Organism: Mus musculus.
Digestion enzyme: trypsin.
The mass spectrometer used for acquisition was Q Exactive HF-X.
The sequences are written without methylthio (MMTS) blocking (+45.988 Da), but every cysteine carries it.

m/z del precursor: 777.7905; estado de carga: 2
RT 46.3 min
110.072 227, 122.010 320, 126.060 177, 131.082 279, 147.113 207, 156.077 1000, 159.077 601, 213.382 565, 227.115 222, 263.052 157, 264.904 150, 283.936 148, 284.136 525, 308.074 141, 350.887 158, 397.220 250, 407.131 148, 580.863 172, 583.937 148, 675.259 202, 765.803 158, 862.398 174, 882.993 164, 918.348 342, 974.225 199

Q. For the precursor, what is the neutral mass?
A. That works out to 1553.566 Da: (m/z − 1.00728) × 2.

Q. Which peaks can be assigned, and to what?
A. Imm-H 110.07; a2 131.08; y1 156.08; b2 159.08; y2 227.12; y3 284.14; b3 308.07; y4 397.22; y6 675.26; y8 918.35

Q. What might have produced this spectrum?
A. TGCTDINECEIGAH
Probability correct: 99%

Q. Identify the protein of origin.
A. Fibrillin-1 (Fbn1, Q61554), residues 1320 to 1333.

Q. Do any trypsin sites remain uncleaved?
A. None were missed.

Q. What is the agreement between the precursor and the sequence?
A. Theory gives m/z 777.7882; the error is then +2.9 ppm.